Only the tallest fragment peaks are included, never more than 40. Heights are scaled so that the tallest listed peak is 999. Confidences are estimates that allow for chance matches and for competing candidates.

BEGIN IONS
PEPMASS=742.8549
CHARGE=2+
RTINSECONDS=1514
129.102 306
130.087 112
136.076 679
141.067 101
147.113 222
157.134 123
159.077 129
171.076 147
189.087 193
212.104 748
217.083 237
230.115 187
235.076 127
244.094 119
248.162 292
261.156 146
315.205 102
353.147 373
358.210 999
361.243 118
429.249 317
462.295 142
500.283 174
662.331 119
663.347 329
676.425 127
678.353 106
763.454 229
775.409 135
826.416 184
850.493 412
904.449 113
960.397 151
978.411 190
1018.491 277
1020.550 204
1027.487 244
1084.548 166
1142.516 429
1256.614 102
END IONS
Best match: ASALDSNYYAAPNK
Probability correct: 99%
Mods: none; Precursor mass error: +0.6 ppm; Protein: Coatomer subunit alpha (alphaCOP, O77285); Stretches of unproven order: A1-S2, S6-N7
Explained peaks: 147.113 is y1 | 261.156 is y2 | 358.210 is y3 | 429.249 is y4 | 500.283 is y5 | 663.347 is y6 | 826.416 is y7 | 1027.487 is y9 | 1142.516 is y10 | 159.077 is b2 | 230.115 is b3 | 129.102 is y1-H2O | 130.087 is y1-NH3 | 141.067 is b2-H2O | 212.104 is b3-H2O | 136.076 is imm(Y)

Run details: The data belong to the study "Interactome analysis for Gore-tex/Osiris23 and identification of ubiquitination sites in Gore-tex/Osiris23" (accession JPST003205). Sample from Drosophila melanogaster. Sample conditions: strain: Schneider 2 (S2) cells; material: cultured cells; medium: Sf-900II serum-free medium. Digestion protease: trypsin.